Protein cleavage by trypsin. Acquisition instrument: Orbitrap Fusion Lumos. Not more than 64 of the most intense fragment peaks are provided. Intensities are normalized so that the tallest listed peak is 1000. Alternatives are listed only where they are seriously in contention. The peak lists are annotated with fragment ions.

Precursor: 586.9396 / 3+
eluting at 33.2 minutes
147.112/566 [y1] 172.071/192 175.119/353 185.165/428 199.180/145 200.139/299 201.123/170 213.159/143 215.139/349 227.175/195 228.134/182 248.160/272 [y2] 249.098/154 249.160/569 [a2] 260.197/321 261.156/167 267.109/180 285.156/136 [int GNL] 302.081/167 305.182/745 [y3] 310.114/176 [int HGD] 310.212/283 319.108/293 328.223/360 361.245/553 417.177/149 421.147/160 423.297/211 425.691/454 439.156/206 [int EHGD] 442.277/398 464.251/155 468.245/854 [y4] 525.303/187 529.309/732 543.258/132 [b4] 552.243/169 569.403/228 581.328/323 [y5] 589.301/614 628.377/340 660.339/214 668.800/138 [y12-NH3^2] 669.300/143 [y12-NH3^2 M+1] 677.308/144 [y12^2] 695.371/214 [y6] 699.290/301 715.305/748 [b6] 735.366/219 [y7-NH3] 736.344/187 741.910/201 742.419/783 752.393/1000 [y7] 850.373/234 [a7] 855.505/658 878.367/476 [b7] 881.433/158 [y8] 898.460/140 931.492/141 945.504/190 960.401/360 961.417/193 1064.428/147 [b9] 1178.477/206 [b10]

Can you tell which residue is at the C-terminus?
The residue is lysine (K).

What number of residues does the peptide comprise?
The peptide has 15 residues.

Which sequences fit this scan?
{"YLEHGDYEGNLYGTK": "secure"}

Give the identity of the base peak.
Peak at m/z 752.393, assigned y7: the last 7 residues (GNLYGTK), charge 1+.

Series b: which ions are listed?
b4, b6, b7, b9 and b10.